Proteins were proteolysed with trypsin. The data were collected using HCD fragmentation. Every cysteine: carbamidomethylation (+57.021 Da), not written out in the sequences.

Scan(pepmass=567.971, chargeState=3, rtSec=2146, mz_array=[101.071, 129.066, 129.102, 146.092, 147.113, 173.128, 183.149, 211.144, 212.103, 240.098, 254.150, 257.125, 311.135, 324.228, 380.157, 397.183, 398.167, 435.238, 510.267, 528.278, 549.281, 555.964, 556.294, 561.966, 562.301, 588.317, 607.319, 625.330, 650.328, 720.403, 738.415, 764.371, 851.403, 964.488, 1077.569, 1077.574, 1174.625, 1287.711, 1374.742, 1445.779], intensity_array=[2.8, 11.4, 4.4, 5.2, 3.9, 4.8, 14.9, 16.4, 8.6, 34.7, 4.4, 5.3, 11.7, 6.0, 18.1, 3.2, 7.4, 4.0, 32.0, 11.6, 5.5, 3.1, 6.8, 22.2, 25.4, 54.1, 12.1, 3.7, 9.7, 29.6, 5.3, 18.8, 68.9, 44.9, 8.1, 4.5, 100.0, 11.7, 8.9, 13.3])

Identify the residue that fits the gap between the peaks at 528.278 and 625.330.
It works out to 97.052, which fits proline (P) (residue mass 97.053).

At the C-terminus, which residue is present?
Lysine, written K.

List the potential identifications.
{"QQASLPLLSNTNCKK": "99%"}

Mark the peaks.
* 147.113 = y(1)
* 435.238 = y(3)
* 549.281 = y(4)
* 650.328 = y(5)
* 764.371 = y(6)
* 851.403 = y(7)
* 964.488 = y(8)
* 1077.574 = y(9)
* 1174.625 = y(10)
* 1287.711 = y(11)
* 1374.742 = y(12)
* 1445.779 = y(13)
* 257.125 = b(2)
* 528.278 = b(5)
* 625.330 = b(6)
* 738.415 = b(7)
* 129.102 = y(1)-18
* 240.098 = b(2)-17
* 311.135 = b(3)-17
* 397.183 = b(4)-18
* 398.167 = b(4)-17
* 510.267 = b(5)-18
* 607.319 = b(6)-18
* 720.403 = b(7)-18
* 101.071 = a(1)
* 561.966 = precursor-18^3
* 183.149 = internal LP-28
* 211.144 = internal LP
* 324.228 = internal LPL
* 562.301 = precursor-18^3 M+1

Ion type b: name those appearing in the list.
b2, b5, b6 and b7.